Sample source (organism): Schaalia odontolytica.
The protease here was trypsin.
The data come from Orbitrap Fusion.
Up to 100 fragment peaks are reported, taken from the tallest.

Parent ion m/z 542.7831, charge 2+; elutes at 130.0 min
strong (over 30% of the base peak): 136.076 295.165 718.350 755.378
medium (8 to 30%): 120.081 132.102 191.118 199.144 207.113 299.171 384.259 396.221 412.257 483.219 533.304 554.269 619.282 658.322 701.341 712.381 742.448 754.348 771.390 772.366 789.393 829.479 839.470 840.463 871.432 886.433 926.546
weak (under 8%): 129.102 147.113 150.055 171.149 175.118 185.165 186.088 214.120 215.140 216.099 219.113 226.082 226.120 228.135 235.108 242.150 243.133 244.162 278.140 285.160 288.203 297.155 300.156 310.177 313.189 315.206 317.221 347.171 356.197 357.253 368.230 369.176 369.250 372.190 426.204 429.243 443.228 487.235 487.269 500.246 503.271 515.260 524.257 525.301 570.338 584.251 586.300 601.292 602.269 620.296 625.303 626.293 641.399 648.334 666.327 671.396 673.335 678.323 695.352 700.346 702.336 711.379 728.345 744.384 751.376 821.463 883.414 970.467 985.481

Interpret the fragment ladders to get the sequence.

The precursor at m/z 542.7831, charge 2+, has a neutral mass of 1083.552 Da.

The y series goes from the C-terminus, and its starting value is water plus a proton (19.018):
y1 175.118: +156.100 = R
y 487.269: +312.151 = a stretch of undetermined residues
y 658.322: +171.053 = tentatively G + N, order unknown
y 755.378: +97.056 = P
y 886.433: +131.055 = M
From the last y ion up to MH+: 198.13 = perhaps V + V

The steps fix {198.13}MP{171.053}{312.151}R, where a mass stands for residues that they leave open.

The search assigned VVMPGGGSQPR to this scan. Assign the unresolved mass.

VV weighs 198.137, for the gap of 198.13.
GGG weighs 171.064, for the gap of 171.053.
SQP weighs 312.143, for the gap of 312.151.
Its calculated mass is 1083.550 Da, and the precursor gives 1083.552.

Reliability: confident, 99%
Fragment annotation: 171.149 a_2 | 175.118 y_1 | 199.144 b_2 | 487.269 y_4 | 658.322 y_7 | 755.378 y_8 | 886.433 y_9 | 985.481 y_10